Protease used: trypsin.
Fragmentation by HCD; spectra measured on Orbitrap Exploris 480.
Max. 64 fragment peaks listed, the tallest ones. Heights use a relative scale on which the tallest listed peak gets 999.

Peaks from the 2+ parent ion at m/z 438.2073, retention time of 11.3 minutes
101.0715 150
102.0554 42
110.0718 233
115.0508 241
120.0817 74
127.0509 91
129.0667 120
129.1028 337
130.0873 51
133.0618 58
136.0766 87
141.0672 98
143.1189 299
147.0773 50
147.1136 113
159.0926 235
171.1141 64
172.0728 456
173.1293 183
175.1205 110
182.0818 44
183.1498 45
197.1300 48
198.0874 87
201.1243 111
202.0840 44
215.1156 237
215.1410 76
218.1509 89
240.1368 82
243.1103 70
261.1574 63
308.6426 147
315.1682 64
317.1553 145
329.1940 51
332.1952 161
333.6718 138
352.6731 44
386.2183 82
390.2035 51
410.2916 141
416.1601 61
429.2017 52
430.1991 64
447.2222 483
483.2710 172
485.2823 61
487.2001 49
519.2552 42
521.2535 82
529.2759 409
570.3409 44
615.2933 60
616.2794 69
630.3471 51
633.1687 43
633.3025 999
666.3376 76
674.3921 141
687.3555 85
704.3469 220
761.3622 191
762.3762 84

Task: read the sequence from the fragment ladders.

The precursor has m/z 438.2073 and charge 2+, which gives a neutral mass of 874.400 Da.

y ladder, starting at 19.018 for water plus a proton, read from the C-terminus:
y1 147.1136: +128.0958 = K
y2 218.1509: +71.0373 = A
y3 332.1952: +114.0443 = N
y4 447.2222: +115.0270 = D
y5 633.3025: +186.0803 = W
y6 704.3469: +71.0444 = A
y7 761.3622: +57.0153 = G
Step from the last y ion to MH+: 114.05 = tentatively N, or G + G

Reading the b ions from the N-terminus, with a proton (1.007) as the start:
b 115.0508: +114.0435 = tentatively N, or G + G
b 172.0728: +57.0220 = G
b 243.1103: +71.0375 = A

Together the steps give [gap 114.0435]GAWDNAK, with each open stretch written as its mass.

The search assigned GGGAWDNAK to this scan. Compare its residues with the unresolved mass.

- GG: calculated 114.043, observed 114.0435
The peptide's calculated mass is 874.393 Da.

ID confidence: very high, 99%
Peak assignments:
* 147.1136 = y1
* 218.1509 = y2
* 332.1952 = y3
* 447.2222 = y4
* 633.3025 = y5
* 317.1553 = y5 2+
* 704.3469 = y6
* 352.6731 = y6 2+
* 761.3622 = y7
* 115.0508 = b2
* 172.0728 = b3
* 243.1103 = b4
* 129.1028 = y1-H2O
* 130.0873 = y1-NH3
* 201.1243 = y2-NH3
* 315.1682 = y3-NH3
* 430.1991 = y4-NH3
* 615.2933 = y5-H2O
* 616.2794 = y5-NH3
* 308.6426 = y5-NH3 2+
* 215.1156 = a4
* 429.2017 = parent-H2O 2+
* 101.0715 = GA-CO internal
* 129.0667 = GA internal
* 416.1601 = WDN internal
* 487.2001 = AWDN internal
* 159.0926 = immonium W